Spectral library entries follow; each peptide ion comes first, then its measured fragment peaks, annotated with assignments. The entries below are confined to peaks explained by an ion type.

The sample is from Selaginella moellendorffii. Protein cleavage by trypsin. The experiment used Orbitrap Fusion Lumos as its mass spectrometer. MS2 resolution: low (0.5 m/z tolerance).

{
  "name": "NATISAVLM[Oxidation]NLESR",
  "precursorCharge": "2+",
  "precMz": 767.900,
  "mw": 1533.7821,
  "mzs": [391.30, 540.36, 618.53, 619.56, 639.51, 657.48, 675.73, 748.57, 752.57, 759.27, 878.56, 879.62, 900.71, 917.72, 977.71, 978.76, 1031.69, 1048.71, 1049.78, 1135.83, 1144.85, 1145.88, 1249.05, 1249.99, 1273.87],
  "intensities": [302, 142, 504, 231, 313, 241, 371, 225, 217, 766, 1000, 440, 134, 254, 506, 356, 170, 298, 249, 753, 479, 287, 197, 166, 306],
  "assignment": ["y3", "b6-H2O", "y5", "y5 M+1", "b7-H2O", "b7", "y12++", "y6-NH3", "b8-H2O", "precursor-H2O++", "y7", "y7 M+1", "b9-NH3", "b9", "y8", "y8 M+1", "b10", "y9", "y9 M+1", "y10", "b11", "b11 M+1", "y11", "y11 M+1", "b12"]
}
Confidence: firm, 99%

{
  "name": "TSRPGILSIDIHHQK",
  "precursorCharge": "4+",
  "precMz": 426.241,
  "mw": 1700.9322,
  "mzs": [173.07, 306.87, 331.83, 345.15, 363.51, 445.94, 489.53, 505.59, 521.07, 534.70, 546.00, 612.53, 613.44],
  "intensities": [113, 141, 534, 80, 375, 125, 1000, 392, 181, 526, 512, 305, 95],
  "assignment": ["b3++", "b6++", "y5++", "b3", "b7++", "y7++", "y8++", "y13+++", "b10++", "y14+++", "y9++", "b6", "b6 M+1"]
}
Confidence: firm, 99%

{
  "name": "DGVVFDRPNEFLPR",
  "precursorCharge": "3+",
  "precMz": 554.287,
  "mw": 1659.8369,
  "mzs": [371.34, 464.23, 497.25, 515.11, 518.45, 572.66, 646.26, 695.84],
  "intensities": [40, 32, 24, 26, 20, 97, 633, 1000],
  "assignment": ["b4", "y11+++", "y12+++", "y8++", "b5", "y9++", "y10++", "y11++ or b12++"]
}
Confidence: firm, 99%

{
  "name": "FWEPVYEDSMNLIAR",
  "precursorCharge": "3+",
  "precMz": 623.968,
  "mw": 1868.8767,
  "mzs": [246.20, 334.26, 359.36, 463.35, 464.36, 472.46, 516.03, 525.06, 577.35, 586.53, 587.51, 606.62, 659.52, 660.48, 700.11, 704.64, 717.58, 756.68, 768.87, 813.30, 822.58, 823.53, 848.81, 919.74, 920.65, 951.66],
  "intensities": [261, 187, 490, 290, 117, 239, 175, 165, 194, 710, 333, 609, 499, 205, 223, 313, 204, 1000, 109, 722, 645, 326, 389, 190, 128, 181],
  "assignment": ["y2", "b2", "y3", "b3", "b3 M+1", "y4", "y9-H2O++", "y9++ or b8-H2O++", "b9++", "y5", "y5 M+1", "y10++", "b5", "b5 M+1", "b11++", "y12++", "y6", "b12++", "y13++", "b13++", "b6", "b6 M+1", "b14++", "y8", "y8 M+1", "b7"]
}
Confidence: firm, 99%

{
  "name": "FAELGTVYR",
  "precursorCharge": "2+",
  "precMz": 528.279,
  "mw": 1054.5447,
  "mzs": [219.24, 338.31, 348.24, 437.43, 461.36, 462.33, 519.62, 538.40, 595.51, 596.47, 700.58, 708.56, 709.62, 718.67, 837.66, 838.66],
  "intensities": [124, 65, 183, 63, 274, 56, 1000, 111, 544, 192, 47, 341, 140, 82, 409, 166],
  "assignment": ["b2", "y2", "b3", "y3", "b4", "b4 M+1", "precursor-H2O++", "y4", "y5", "y5 M+1", "b7-H2O", "y6", "y6 M+1", "b7", "y7", "y7 M+1"]
}
Confidence: firm, 99%